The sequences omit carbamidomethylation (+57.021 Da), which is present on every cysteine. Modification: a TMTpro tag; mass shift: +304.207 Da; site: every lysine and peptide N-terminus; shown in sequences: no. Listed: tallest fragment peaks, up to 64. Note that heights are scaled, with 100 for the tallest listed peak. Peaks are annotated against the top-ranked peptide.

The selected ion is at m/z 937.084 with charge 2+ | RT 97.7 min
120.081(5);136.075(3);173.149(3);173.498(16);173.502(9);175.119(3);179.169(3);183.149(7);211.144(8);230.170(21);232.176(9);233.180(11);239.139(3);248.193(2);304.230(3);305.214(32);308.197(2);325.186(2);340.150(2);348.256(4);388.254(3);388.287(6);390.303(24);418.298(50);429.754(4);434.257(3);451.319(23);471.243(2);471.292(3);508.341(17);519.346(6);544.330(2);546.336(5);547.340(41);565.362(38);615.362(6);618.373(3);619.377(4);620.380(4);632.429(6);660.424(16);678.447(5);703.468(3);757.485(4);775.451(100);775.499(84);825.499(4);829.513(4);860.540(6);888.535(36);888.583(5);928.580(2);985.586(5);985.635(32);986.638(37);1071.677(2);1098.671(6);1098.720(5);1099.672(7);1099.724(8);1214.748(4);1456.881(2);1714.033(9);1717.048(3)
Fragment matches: 451.319: y1; 508.341: y2; 565.362: y3; 678.447: y4; 775.499: y5; 888.583: y6; 985.635: y7; 1098.720: y8; 418.298: b1; 547.340: b2; 660.424: b3; 775.451: b4; 888.535: b5; 985.586: b6; 1098.671: b7; 390.303: a1; 519.346: a2; 632.429: a3; 860.540: a5; 928.580: precursor-17^2+; 183.149: internal IP-28; 211.144: internal IP; 308.197: internal PLP; 325.186: internal PLGG; 471.243: internal EIDI; 305.214: intact tag; 986.638: y7 isotope; 1099.672: b7 isotope
Match: IEIDIPLPLGGK
P(correct): 99%
Elemental formula: C75[13C]14H151N15[15N]4O23
Theoretical neutral mass: 1872.1581 Da
Explained intensity: 77%
Protein: Apolipoprotein B-100 (Apob, Q7TMA5)
Location: 1262-1273
Residues whose order the peaks leave open: none

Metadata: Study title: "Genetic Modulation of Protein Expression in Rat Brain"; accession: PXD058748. Sample species: Rattus norvegicus. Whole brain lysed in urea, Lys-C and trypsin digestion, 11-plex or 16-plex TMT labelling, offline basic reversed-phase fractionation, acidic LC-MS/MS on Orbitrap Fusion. Sample conditions: material: whole brain. Cleaved with trypsin. MS/MS on Orbitrap Fusion, fragmentation by HCD.